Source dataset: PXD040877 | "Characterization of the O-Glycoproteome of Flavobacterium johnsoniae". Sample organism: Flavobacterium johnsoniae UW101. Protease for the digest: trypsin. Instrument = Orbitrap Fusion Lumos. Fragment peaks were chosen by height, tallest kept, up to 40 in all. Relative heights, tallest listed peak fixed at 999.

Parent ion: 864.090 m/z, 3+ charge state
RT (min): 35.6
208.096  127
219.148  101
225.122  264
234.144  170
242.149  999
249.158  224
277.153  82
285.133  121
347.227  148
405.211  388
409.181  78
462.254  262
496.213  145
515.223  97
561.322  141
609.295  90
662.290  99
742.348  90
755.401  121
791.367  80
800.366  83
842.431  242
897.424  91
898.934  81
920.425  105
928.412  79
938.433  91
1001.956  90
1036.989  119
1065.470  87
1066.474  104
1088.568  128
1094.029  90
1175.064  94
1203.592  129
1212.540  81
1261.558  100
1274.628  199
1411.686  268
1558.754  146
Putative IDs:
* LQYIFETHFHADFVSGHVDLSK - almost certain, 99%
Modified residues: none | Elemental formula: C121H172N30O34 | Calculated monoisotopic mass: 2589.2652 Da | Protein: Beta-lactamase domain protein (Fjoh_4881, A5FA92) | Protein's organism: Flavobacterium johnsoniae | Neutral mass: 2589.248 Da
Peaks accounted for:
225.122	b2-NH3
234.144	y2
242.149	b2
249.158	int(YI-CO)
277.153	int(YI)
285.133	int(HF)
347.227	y3
405.211	b3
409.181	int(GHVD)
462.254	y4
515.223	int(FETH)
561.322	y5
755.401	y7
842.431	y8
898.934	y16++
938.433	b16-NH3++
1036.989	y18++
1088.568	y10
1175.064	y20++
1203.592	y11
1274.628	y12
1411.686	y13
1558.754	y14